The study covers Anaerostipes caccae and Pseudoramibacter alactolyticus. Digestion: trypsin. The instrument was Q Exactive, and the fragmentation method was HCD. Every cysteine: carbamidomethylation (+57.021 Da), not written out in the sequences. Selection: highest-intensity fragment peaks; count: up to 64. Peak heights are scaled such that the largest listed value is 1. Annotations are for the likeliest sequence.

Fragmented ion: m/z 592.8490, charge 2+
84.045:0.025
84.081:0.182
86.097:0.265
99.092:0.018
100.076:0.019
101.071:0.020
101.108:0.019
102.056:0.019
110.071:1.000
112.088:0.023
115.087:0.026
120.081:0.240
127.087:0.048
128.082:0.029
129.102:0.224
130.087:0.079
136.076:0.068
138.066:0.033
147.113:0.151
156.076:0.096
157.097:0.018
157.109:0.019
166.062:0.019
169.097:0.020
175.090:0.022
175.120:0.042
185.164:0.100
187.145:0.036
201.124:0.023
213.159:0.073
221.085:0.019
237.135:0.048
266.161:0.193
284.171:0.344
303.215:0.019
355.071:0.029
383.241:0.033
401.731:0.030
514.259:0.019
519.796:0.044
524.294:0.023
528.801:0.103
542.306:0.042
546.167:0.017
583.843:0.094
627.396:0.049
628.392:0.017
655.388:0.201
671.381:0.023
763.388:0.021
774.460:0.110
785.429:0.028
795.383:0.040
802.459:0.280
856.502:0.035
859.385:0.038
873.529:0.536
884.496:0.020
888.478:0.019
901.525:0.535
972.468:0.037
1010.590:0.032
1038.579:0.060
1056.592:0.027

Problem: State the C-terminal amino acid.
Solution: Lysine, i.e. K.

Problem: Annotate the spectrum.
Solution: y1 = 147.113, y2 = 284.171, y3 = 383.241, b6 = 542.306, b7 = 655.388, b8 = 802.459, b8²⁺ = 401.731, b9 = 901.525, b10 = 1038.579, b10²⁺ = 519.796, y1-H2O = 129.102, y1-NH3 = 130.087, y2-H2O = 266.161, b6-H2O = 524.294, b8-NH3 = 785.429, b9-NH3 = 884.496, a7 = 627.396, a8 = 774.460, a9 = 873.529, a10 = 1010.590, prec-H2O²⁺ = 583.843, internal-GV = 157.097, internal-VH = 237.135, imm. K-NH3 = 84.081, imm. L/I = 86.097, imm. K = 101.108, imm. H = 110.071, imm. R-NH3 = 112.088, imm. F = 120.081

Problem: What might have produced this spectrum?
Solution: RGVAGTIFVHK (confidence 99%)

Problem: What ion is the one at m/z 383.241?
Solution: At m/z 383.241 the ion is y3, which denotes the last 3 residues (VHK), charge 1+.

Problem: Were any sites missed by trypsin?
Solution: Yes, 1; the enzyme did not cut after R1.

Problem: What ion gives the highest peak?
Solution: The ion observed at m/z 110.071 is imm. H. It represents the immonium ion of histidine.